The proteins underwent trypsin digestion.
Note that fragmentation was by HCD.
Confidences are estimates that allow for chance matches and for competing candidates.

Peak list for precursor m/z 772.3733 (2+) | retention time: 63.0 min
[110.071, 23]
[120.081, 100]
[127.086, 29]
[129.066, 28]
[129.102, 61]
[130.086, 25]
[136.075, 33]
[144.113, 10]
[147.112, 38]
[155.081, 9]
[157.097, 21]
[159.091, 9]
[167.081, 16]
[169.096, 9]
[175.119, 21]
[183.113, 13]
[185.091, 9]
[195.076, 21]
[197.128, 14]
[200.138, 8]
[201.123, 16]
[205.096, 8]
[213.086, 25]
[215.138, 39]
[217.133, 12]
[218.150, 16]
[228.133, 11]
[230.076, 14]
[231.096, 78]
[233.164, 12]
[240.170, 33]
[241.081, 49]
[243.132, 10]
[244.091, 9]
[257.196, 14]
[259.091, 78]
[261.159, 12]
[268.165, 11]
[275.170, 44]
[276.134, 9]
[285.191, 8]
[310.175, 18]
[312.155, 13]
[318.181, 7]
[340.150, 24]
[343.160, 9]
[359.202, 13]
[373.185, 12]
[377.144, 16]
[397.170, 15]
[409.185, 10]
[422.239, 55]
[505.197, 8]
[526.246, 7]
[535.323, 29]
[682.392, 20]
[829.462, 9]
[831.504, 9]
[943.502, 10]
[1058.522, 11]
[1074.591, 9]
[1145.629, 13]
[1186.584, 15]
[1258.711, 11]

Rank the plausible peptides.
EEVGADNFFLFGAK (99%)

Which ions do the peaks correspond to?
imm F at 120.081 | a2 at 231.096 | b2 at 259.091 | y1-H2O at 129.102 | y4 at 422.239 | b2-H2O at 241.081 | y3 at 275.170 | y1 at 147.112 | y5 at 535.323 | GA internal at 129.066 | y1-NH3 at 130.086 | b3-H2O at 340.150 | VG internal at 157.097 | y6 at 682.392 | y2-NH3 at 201.123 | DNF internal at 377.144 | y2 at 218.150 | y11 at 1186.584 | b4-H2O at 397.170 | DN internal at 230.076 | FL internal at 261.159 | FL-CO internal at 233.164 | VGA internal at 228.133 | y9 at 1058.522 | NFF internal at 409.185 | y8 at 943.502 | GAD internal at 244.091 | FGA internal at 276.134 | y7 at 829.462 | VGAD internal at 343.160 | FG internal at 205.096 | y2-H2O at 200.138 | LFG internal at 318.181

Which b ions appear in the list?
b2.